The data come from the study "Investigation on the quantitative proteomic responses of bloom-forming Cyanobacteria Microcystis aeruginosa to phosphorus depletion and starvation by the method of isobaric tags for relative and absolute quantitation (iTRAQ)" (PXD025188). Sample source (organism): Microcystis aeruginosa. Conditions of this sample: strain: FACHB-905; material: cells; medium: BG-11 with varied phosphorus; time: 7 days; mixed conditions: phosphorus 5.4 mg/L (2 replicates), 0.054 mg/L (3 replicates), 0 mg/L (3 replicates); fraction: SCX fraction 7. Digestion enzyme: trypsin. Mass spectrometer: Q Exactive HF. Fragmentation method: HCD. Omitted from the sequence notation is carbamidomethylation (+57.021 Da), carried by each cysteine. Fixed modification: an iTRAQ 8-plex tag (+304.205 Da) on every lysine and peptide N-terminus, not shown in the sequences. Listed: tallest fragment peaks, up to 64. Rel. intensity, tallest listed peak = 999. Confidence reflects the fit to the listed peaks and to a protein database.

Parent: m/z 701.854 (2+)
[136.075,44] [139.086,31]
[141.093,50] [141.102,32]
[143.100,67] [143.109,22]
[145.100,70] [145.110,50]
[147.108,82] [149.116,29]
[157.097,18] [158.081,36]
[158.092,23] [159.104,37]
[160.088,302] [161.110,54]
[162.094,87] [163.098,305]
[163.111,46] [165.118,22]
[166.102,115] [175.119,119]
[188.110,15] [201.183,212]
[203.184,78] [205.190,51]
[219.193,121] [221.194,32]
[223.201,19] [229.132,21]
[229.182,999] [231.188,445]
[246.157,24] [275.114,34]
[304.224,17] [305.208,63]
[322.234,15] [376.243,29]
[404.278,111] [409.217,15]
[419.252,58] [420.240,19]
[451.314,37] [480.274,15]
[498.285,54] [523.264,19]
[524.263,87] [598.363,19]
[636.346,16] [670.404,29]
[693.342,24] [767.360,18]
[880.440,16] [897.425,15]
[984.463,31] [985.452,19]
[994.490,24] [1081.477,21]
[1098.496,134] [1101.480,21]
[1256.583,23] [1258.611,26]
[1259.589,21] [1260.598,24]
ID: NSCTLNYAR
Confidence in the match: probable, 90%
Matched intensity: 10%; Bonds covered: 7 of 8; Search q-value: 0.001; Taxon: Microcystis aeruginosa; Measured neutral mass: 1401.693 Da
Peak identities:
ion	m/z
imm(Y)	136.075
y1-NH3	158.092
y1	175.119
y2-NH3	229.132
y2	246.157
y3	409.217
b1	419.252
y4	523.264
y5	636.346
precursor-NH3++	693.342
b4	767.360
b5	880.440
y7	897.425
y8	984.463
b6	994.490